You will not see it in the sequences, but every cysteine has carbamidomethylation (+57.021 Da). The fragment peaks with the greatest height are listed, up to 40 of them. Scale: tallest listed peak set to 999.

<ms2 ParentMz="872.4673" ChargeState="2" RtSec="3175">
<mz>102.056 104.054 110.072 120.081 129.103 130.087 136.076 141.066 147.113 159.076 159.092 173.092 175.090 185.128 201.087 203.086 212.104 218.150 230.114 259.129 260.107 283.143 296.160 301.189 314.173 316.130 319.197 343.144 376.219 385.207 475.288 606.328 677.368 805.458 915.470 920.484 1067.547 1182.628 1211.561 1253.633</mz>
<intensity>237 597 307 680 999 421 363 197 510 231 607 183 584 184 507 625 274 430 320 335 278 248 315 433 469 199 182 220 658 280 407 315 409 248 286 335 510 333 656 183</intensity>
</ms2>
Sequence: EALAIAM(ox)IKELEDGPK
Match probability: 90%
Chemical formula: C76H130N18O26S
Calculated monoisotopic mass: 1742.9124 Da
Mass error: +4.4 ppm
Intensity explained: 36%
Backbone bonds with an ion: 6 of 15
Protein match: Ferritin/DPS domain-containing protein (HMPREF9195_00594, A0AA87NTL7)
Stretches of unproven order: E1-A2, I5-I8, K9-D13, G14-P15
Assigned peaks: 129.10 is y1-H2O | 104.05 is imm M | 147.11 is y1 | 201.09 is b2 | 314.17 is b3 | 301.19 is y3 | 130.09 is y1-NH3 | 1182.63 is b11-NH3 | 296.16 is b3-H2O | 915.47 is y8 | 385.21 is b4 | 102.06 is a1 | 173.09 is a2
Apparently also in the isolation window: MAGTEWFDKAMVGTAK, 2+, precursor 871.92. Ions: 203.09 is b2 | 218.15 is y2 | 260.11 is b3 | 319.20 is y3 | 376.22 is y4 | 475.29 is y5 | 606.33 is y6 | 677.37 is y7 | 805.46 is y8 | 920.48 is y9 | 1253.63 is y11

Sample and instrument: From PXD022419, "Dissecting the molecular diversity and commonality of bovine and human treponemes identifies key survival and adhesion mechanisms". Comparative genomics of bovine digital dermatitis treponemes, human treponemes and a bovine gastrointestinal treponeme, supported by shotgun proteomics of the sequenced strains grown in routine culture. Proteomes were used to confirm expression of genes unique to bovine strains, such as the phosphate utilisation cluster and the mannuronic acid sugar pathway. Sample details: material: cell pellet. For digestion, trypsin was used. Instrument used: Q Exactive.